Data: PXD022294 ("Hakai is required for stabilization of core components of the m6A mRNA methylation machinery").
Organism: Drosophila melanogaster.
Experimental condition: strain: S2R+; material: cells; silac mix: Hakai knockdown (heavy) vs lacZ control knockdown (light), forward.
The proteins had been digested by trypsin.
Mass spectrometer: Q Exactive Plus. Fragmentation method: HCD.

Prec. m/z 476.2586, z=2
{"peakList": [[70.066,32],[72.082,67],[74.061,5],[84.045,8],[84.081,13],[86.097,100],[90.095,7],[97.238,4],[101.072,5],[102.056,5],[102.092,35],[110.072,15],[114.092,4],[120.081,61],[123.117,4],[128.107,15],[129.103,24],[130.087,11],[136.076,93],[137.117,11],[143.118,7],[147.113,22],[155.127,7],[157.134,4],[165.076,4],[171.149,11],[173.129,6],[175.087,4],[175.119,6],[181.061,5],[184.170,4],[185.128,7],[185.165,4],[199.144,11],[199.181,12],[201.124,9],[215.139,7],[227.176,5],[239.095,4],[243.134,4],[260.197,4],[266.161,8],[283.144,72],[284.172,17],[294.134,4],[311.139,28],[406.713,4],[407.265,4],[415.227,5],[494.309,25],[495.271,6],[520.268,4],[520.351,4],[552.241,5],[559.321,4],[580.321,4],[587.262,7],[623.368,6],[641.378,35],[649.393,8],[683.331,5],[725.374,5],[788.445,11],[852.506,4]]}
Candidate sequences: {"YFFPLHK": 0.98}
PTMs: none | Molecular formula: C50H66N10O9 | Calculated monoisotopic mass: 950.5014 Da | Mass error: +1.3 ppm | Intensity explained: 61% | Bond coverage: 5 of 6 | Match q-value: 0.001 | Order taken from the database: P4-L5
Fragment assignments: 70.066 immonium P, 84.081 immonium K-NH3, 86.097 immonium L/I, 110.072 immonium H, 120.081 immonium F, 129.103 y1-H2O, 130.087 y1-NH3, 136.076 immonium Y, 147.113 y1, 266.161 y2-H2O, 283.144 a2, 284.172 y2, 311.139 b2, 494.309 y4, 495.271 internal FPLH, 641.378 y5, 788.445 y6